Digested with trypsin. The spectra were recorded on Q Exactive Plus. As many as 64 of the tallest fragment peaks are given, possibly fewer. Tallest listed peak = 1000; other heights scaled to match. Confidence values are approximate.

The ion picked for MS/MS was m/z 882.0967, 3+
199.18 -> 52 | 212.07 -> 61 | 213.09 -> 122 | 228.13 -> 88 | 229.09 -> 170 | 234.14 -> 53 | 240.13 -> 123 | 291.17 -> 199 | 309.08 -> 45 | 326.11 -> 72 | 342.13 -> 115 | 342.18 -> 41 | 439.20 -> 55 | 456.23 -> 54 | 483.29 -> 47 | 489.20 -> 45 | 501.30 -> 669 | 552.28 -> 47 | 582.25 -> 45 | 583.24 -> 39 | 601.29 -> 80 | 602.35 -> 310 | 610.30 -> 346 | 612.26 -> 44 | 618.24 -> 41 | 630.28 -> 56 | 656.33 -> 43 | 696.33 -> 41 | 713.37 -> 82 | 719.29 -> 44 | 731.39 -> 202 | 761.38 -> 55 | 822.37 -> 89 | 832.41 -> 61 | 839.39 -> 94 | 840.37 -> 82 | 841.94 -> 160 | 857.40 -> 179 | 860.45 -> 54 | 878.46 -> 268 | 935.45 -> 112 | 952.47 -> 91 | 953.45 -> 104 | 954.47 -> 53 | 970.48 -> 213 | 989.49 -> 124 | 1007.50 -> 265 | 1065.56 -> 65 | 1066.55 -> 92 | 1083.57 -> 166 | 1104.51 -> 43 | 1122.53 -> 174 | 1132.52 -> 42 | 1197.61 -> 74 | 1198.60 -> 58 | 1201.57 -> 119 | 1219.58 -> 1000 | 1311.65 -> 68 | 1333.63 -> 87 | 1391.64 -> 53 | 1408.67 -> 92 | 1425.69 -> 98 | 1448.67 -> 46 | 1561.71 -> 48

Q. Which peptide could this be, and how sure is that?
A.
1) EKEQDNLLLNNNPDEFETPLGSK (very strong, 99%)

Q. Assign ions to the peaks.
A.
1219.58	y11+
501.30	y5+
610.30	y11++
602.35	y6+
878.46	y8+
1007.50	y9+
970.48	b8+
731.39	y7+
291.17	y3+
857.40	b7+
1122.53	y10+
229.09	internal NN
1083.57	b9+
989.49	y9-H2O+
240.13	b2-H2O+
213.09	internal PD
1201.57	y11-H2O+
342.13	internal PDE
953.45	b8-NH3+
1425.69	b12+
839.39	b7-H2O+
1408.67	b12-NH3+
952.47	b8-H2O+
228.13	internal NL
1333.63	y12+
840.37	b7-NH3+
601.29	y11-H2O++
1197.61	b10+
1311.65	b11+
1065.56	b9-H2O+
630.28	b5+
860.45	y8-H2O+
234.14	y2+
1561.71	y14+
483.29	y5-H2O+
489.20	internal PDEF
719.29	internal PDEFET
612.26	b5-H2O+
656.33	b11++
342.18	internal LNN
618.24	internal PDEFE

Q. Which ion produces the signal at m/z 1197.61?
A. Ion b10+ is the peak at m/z 1197.61: the first 10 residues (EKEQDNLLLN), charge 1+.

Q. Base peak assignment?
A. The signal at m/z 1219.58 corresponds to y11+, namely the last 11 residues (PDEFETPLGSK), charge 1+.